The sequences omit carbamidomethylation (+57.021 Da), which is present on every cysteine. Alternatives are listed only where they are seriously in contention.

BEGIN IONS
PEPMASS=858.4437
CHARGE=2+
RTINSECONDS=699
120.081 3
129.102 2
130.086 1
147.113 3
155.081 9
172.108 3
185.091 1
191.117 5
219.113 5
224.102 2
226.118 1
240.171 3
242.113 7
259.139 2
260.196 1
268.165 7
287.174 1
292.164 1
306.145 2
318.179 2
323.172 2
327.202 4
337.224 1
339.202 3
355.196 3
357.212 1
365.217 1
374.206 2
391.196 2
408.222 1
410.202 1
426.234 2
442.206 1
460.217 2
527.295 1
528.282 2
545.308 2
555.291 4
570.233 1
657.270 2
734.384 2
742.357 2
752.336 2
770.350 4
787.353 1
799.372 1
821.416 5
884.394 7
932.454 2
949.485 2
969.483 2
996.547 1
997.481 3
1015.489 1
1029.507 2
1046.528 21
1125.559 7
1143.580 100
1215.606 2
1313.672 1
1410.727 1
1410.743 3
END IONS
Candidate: AFSPGLPPQSCSLNLK (confidence 0.99)
Mods: only the fixed ones | Elemental formula: C76H122N20O23S | Monoisotopic mass: 1714.8712 Da | Precursor mass error: +0.9 ppm | Bonds covered: 11 of 15 | Precursor neutral mass: 1714.873 Da | Residues whose order the peaks leave open: A1-F2, C11-N14
Labelled peaks: y1 = 147.113; y2 = 260.196; y6 = 734.384; y7 = 821.416; y8 = 949.485; y9 = 1046.528; y10 = 1143.580; y12 = 1313.672; y13 = 1410.743; b2 = 219.113; b3 = 306.145; b5 = 460.217; y1-H2O = 129.102; y1-NH3 = 130.086; y3-NH3 = 357.212; y8-NH3 = 932.454; y9-NH3 = 1029.507; y10-H2O = 1125.559; b5-H2O = 442.206; b6-H2O = 555.291; a2 = 191.117; PG internal = 155.081; SP internal = 185.091; SPG-H2O internal = 224.102; PQ internal = 226.118; SPG internal = 242.113; PGL internal = 268.165; PPQ internal = 323.172; SPGL internal = 355.196; PGLP internal = 365.217; PPQS internal = 410.202; PPQSC internal = 570.233; PPQSCS internal = 657.270; F immonium = 120.081

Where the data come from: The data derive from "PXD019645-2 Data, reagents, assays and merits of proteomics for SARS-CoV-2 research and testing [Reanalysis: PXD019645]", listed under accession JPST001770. Protease used: trypsin. The instrument used was Orbitrap Fusion Lumos.